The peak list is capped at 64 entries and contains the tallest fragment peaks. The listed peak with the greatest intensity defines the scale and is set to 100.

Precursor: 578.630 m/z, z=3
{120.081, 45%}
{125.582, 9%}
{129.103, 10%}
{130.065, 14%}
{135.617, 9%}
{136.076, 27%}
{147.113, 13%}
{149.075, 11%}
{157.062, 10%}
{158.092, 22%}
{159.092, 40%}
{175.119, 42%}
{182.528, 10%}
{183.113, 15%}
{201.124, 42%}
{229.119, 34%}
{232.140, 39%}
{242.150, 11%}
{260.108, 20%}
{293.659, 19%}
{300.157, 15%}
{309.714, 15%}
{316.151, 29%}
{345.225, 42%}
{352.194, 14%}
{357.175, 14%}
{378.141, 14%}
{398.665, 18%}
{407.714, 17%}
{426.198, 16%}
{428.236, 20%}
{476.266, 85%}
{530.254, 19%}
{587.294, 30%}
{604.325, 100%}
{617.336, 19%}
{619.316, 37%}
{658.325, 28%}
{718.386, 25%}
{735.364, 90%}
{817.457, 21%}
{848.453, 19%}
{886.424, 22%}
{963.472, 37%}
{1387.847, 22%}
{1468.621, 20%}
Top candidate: WTELGALDIMQMLGR
Conf.: secure
Modified residues: none; Cleavages seen: 11 of 14; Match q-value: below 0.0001
Peaks accounted for: 158.092 [y1-NH3] | 159.092 [immonium W] | 175.119 [y1] | 201.124 [int(LD-CO)] | 229.119 [int(LD)] | 232.140 [y2] | 242.150 [int(LGA)] | 260.108 [int(MQ)] | 300.157 [int(ELG)] | 345.225 [y3] | 357.175 [int(GALD)] | 476.266 [y4] | 530.254 [b4] | 587.294 [b5] | 604.325 [y5] | 658.325 [b6] | 735.364 [y6] | 848.453 [y7] | 886.424 [b8] | 963.472 [y8]

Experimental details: For digestion, trypsin was used. Fragmentation: HCD.